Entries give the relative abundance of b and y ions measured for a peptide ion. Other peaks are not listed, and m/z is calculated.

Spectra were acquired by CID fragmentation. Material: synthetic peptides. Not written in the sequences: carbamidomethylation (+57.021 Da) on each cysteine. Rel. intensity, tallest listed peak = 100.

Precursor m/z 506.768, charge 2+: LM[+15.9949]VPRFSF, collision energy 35
1) 166.086	4 (y1)
2) 253.118	3 (y2)
3) 261.127	52 (b2)
4) 360.195	41 (b3)
5) 376.708	3 (y6^2)
6) 424.228	18 (b7^2)
7) 450.226	8 (y7^2)
8) 457.248	2 (b4)
9) 556.288	2 (y4)
10) 613.349	2 (b5)
11) 653.341	100 (y5)
12) 752.409	87 (y6)
13) 760.417	4 (b6)
14) 847.449	8 (b7)
15) 899.444	3 (y7)

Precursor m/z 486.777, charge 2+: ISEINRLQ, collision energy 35
1) 201.123	21 (b2)
2) 260.160	29 (y2)
3) 386.719	36 (y6^2)
4) 413.743	7 (b7^2)
5) 430.235	21 (y7^2)
6) 443.250	21 (b4)
7) 643.389	14 (y5)
8) 713.394	21 (b6)
9) 772.431	100 (y6)

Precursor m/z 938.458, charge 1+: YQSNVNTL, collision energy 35
1) 292.129	6 (b2)
2) 347.193	1 (y3)
3) 379.161	2 (b3)
4) 446.261	3 (y4)
5) 493.204	9 (b4)
6) 560.304	6 (y5)
7) 592.273	100 (b5)
8) 647.336	25 (y6)
9) 706.315	39 (b6)
10) 775.394	2 (y7)
11) 807.363	65 (b7)

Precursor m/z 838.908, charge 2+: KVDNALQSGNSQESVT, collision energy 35
1) 343.198	3 (b3)
2) 435.209	5 (y4)
3) 457.241	3 (b4)
4) 514.262	2 (b10^2)
5) 528.278	12 (b5)
6) 563.267	3 (y5)
7) 621.807	3 (b12^2)
8) 641.362	41 (b6)
9) 650.299	7 (y6)
10) 686.329	17 (b13^2)
11) 729.845	33 (b14^2)
12) 764.342	9 (y7)
13) 769.420	66 (b7)
14) 779.379	100 (b15^2)
15) 821.364	50 (y8)
16) 856.452	17 (b8)
17) 908.396	41 (y9)
18) 913.474	12 (b9)
19) 1027.517	14 (b10)
20) 1036.454	33 (y10)
21) 1114.549	7 (b11)
22) 1149.538	10 (y11)
23) 1220.575	5 (y12)
24) 1242.607	16 (b12)
25) 1334.618	3 (y13)
26) 1371.650	14 (b13)
27) 1449.645	3 (y14)
28) 1458.682	5 (b14)

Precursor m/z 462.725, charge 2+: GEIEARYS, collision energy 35
1) 187.071	21 (b2)
2) 269.113	29 (y2)
3) 300.155	25 (b3)
4) 328.672	2 (b6^2)
5) 369.693	100 (y6^2)
6) 410.203	24 (b7^2)
7) 425.214	19 (y3)
8) 429.198	22 (b4)
9) 434.214	4 (y7^2)
10) 496.251	45 (y4)
11) 500.235	9 (b5)
12) 625.294	88 (y5)
13) 656.336	33 (b6)
14) 738.378	50 (y6)
15) 819.400	26 (b7)

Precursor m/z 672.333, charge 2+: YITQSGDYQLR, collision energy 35
1) 277.155	23 (b2)
2) 288.203	6 (y2)
3) 378.202	12 (b3)
4) 416.262	11 (y3)
5) 483.736	3 (y8^2)
6) 506.261	10 (b4)
7) 534.259	100 (y9^2)
8) 579.325	19 (y4)
9) 590.801	3 (y10^2)
10) 593.293	19 (b5)
11) 650.314	4 (b6)
12) 694.352	10 (y5)
13) 751.373	67 (y6)
14) 765.341	8 (b7)
15) 838.405	97 (y7)
16) 928.405	4 (b8)
17) 966.464	30 (y8)
18) 1056.463	5 (b9)
19) 1067.512	90 (y9)
20) 1169.547	6 (b10)
21) 1180.596	1 (y10)

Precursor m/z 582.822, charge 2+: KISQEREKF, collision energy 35
1) 242.186	2 (b2)
2) 294.181	3 (y2)
3) 371.714	2 (b6^2)
4) 436.235	8 (b7^2)
5) 462.233	1 (y7^2)
6) 500.283	100 (b8^2)
7) 518.775	16 (y8^2)
8) 708.367	2 (y5)
9) 836.426	8 (y6)
10) 871.463	10 (b7)
11) 923.458	48 (y7)
12) 1036.542	10 (y8)

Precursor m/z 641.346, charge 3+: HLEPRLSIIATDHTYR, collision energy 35
1) 251.150	14 (b2)
2) 288.648	3 (y4^2)
3) 317.177	2 (b5^2)
4) 338.182	2 (y2)
5) 380.193	5 (b3)
6) 396.685	2 (y6^2)
7) 417.235	4 (b7^2)
8) 432.204	4 (y7^2)
9) 439.230	4 (y3)
10) 473.777	8 (b8^2)
11) 488.746	4 (y8^2)
12) 530.319	17 (b9^2)
13) 565.838	16 (b10^2)
14) 576.289	42 (y4)
15) 616.362	5 (b11^2)
16) 633.347	3 (b5)
17) 673.875	27 (b12^2)
18) 691.316	6 (y5)
19) 742.404	4 (b13^2)
20) 771.923	100 (y13^2)
21) 792.363	14 (y6)
22) 833.463	2 (b7)
23) 836.444	56 (y14^2)
24) 863.401	18 (y7)
25) 874.460	4 (b15^2)
26) 892.986	63 (y15^2)
27) 946.547	8 (b8)
28) 976.485	6 (y8)
29) 1059.631	3 (b9)
30) 1130.668	1 (b10)
31) 1346.743	2 (b12)

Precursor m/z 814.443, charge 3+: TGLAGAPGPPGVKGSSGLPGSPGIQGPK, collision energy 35
1) 469.259	9 (y10^2)
2) 471.256	7 (b6)
3) 696.404	4 (y7)
4) 733.902	2 (y16^2)
5) 752.910	13 (b18^2)
6) 783.436	1 (y8)
7) 840.457	2 (y9)
8) 873.463	1 (b21^2)
9) 908.999	5 (y20^2)
10) 937.510	31 (y10)
11) 975.526	1 (b12)
12) 986.037	100 (y22^2)
13) 1021.555	4 (y23^2)
14) 1050.594	12 (y11)
15) 1085.584	4 (y25^2)
16) 1107.616	1 (y12)
17) 1504.812	3 (b18)